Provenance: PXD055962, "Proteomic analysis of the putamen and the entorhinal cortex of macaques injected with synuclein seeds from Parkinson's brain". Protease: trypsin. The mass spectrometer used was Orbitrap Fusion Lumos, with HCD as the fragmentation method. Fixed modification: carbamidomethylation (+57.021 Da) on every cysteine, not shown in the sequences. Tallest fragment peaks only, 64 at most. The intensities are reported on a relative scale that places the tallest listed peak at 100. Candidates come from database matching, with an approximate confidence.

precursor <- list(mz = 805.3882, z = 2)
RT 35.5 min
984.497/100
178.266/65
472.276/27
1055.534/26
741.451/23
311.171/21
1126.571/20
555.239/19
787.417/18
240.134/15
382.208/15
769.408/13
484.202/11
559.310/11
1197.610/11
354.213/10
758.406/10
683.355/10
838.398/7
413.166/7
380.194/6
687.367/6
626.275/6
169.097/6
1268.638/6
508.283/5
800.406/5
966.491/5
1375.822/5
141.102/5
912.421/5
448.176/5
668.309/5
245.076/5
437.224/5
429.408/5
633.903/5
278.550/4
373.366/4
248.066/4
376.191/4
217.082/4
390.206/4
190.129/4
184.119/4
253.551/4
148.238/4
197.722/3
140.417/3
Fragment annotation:
- y4, 472.276
- y5, 559.310
- y7, 687.367
- y8, 758.406
- y10, 984.497
- y11, 1055.534
- y12, 1126.571
- y13, 1197.610
- y14, 1268.638
- y15++, 683.355
- b2, 245.076
- b4, 413.166
- b5, 484.202
- b6, 555.239
- b7, 626.275
- y10-H2O, 966.491
- a2, 217.082
- internal-PA-CO, 141.102
- internal-PA, 169.097
- internal-PAA, 240.134
- internal-PAAA, 311.171
- internal-PAAAA, 382.208
Proposed sequence: DEPAAAAPEAGASPVEK (confident, 99%)
Chemical formula: C68H108N18O27 | Calculated monoisotopic mass: 1608.7631 Da | Bond coverage: 10 of 16 | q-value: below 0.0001 | Neutral mass: 1608.762 Da